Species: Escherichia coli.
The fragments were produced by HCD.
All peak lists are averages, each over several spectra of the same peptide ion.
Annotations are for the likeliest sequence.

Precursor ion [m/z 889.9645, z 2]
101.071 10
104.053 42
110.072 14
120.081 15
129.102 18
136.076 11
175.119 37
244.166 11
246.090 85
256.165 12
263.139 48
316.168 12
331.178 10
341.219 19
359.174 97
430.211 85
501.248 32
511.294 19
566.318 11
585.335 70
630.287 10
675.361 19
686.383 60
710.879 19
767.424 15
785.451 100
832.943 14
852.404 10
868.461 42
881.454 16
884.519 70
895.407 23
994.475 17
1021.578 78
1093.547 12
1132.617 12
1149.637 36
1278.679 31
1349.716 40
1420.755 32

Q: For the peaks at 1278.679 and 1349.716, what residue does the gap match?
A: Here the gap is 71.037, a match for alanine (A) with its residue mass of 71.037.

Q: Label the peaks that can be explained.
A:
175.119 → y1 +R
585.335 → y5
686.383 → y6 +T
785.451 → y7 +V
884.519 → y8 +V
1021.578 → y9 +H
511.294 → y9++
1149.637 → y10 +Q
1278.679 → y11 +E
1349.716 → y12 +A
675.361 → y12++
1420.755 → y13 +A
710.879 → y13++
767.424 → y14++ +L
246.090 → b2 +AM[+43.0058]
359.174 → b3 +L
430.211 → b4 +A
501.248 → b5 +A
630.287 → b6 +E
895.407 → b8 +QH
994.475 → b9 +V
1093.547 → b10 +V
1132.617 → y10-NH3
566.318 → y10-H2O++
331.178 → a3
881.454 → precursor-NH3++
256.165 → int. LAA
101.071 → immonium Q
104.053 → immonium M
110.072 → immonium H

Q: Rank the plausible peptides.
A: {"AM[+43.0058]LAAEQHVVTPALER": 0.99}

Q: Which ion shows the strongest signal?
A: The ion y7 gives the peak at m/z 785.451; it corresponds to the last 7 residues (VTPALER), charge 1+.

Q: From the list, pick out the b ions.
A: b2, b3, b4, b5, b6, b8, b9 and b10.

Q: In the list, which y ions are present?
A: y1, y5, y6, y7, y8, y9, y10, y11, y12, y13 and y14.